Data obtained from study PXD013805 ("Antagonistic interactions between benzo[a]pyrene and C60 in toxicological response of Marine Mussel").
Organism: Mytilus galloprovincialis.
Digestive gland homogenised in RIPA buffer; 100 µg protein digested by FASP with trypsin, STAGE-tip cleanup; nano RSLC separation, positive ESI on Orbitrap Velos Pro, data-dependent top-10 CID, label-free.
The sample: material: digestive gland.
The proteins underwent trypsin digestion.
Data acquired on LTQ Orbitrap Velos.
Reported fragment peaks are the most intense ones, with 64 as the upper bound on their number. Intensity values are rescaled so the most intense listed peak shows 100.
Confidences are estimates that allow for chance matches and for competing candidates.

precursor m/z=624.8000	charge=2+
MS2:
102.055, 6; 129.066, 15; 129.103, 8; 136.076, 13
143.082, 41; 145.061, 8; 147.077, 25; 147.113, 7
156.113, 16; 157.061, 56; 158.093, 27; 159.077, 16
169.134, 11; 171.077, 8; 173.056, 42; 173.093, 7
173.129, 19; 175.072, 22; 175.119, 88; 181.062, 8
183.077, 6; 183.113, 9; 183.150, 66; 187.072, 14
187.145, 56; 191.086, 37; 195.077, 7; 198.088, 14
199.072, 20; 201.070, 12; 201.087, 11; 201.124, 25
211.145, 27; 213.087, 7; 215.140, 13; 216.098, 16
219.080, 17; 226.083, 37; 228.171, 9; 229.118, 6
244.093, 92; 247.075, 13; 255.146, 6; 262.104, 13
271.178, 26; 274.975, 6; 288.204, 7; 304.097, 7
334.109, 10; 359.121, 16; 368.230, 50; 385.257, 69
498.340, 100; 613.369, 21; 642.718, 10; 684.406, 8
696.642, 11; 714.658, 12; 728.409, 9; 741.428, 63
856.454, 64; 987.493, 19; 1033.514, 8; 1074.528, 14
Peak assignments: y4 = 498.34 | b3-H2O = 244.09 | y1 = 175.12 | y3 = 385.26 | int(IP-CO) = 183.15 | y8 = 856.45 | y7 = 741.43 | b2-H2O = 157.06 | y3-NH3 = 368.23 | int(DG) = 173.06 | int(SM-CO) = 191.09 | y1-NH3 = 158.09 | int(IP) = 211.15 | y2-NH3 = 271.18 | int(DI-CO) = 201.12 | a2 = 147.08 | b2 = 175.07 | y5 = 613.37 | y9 = 987.49 | int(SM) = 219.08 | int(AD-CO) = 159.08 | int(DGAD) = 359.12 | int(GA) = 129.07 | int(AD) = 187.07 | y10 = 1074.53 | b3 = 262.10 | int(MD) = 247.08 | int(SM-H2O) = 201.07 | int(SMD) = 334.11 | y6 = 684.41 | int(DG-CO) = 145.06 | y2 = 288.20 | int(MDG) = 304.10 | int(DI) = 229.12
Suggested sequence: SSSMDGADIPLR (prob. 99%)
Formula: C50H85N15O20S
Calculated mass: 1247.5816 Da
Error: +3.1 ppm
Explained intensity: 73%
Bond coverage: 10 of 11
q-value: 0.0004